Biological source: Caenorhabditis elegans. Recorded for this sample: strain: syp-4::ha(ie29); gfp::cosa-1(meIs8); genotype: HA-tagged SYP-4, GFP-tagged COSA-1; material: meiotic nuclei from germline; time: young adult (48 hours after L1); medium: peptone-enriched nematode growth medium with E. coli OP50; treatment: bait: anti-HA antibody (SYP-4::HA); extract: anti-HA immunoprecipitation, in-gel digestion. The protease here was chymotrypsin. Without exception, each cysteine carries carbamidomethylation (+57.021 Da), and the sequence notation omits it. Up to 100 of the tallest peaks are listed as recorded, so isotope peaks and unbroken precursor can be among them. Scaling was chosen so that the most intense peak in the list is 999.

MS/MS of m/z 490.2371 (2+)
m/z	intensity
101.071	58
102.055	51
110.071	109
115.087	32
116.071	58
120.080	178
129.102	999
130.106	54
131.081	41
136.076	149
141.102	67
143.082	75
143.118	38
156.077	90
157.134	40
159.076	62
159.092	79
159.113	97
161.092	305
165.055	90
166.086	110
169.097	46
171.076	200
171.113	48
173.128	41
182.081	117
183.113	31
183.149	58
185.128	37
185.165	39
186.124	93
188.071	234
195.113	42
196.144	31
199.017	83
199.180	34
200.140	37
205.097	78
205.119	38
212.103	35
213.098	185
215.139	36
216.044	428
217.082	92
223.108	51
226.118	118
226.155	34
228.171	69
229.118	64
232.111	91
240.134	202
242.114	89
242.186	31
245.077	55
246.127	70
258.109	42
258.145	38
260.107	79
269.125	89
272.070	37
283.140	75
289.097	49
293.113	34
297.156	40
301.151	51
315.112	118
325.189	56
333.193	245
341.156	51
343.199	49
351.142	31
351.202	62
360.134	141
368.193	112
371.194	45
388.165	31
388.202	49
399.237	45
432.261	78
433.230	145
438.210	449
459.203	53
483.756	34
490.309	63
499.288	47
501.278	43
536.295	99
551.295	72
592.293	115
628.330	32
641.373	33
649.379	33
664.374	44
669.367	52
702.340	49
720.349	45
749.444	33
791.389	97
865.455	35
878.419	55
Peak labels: 205.10 y(1) | 333.19 y(2) | 432.26 y(3) | 592.29 y(4) | 720.35 y(5) | 791.39 y(6) | 878.42 y(7) | 171.08 b(2)-H2O | 242.11 b(3)-H2O | 161.09 a(2) | 101.07 Q immonium | 159.09 W immonium
Peptide call: TSAQCVKW (prob. 99%)
Chemical formula: C42H66N12O13S
Monoisotopic mass: 978.4593 Da
Matched intensity: 16%
Bonds covered: 7 of 7
Organism: Caenorhabditis elegans
Neutral mass: 978.460 Da
Cleavage: one end was not made by the enzyme
Stretches of unproven order: none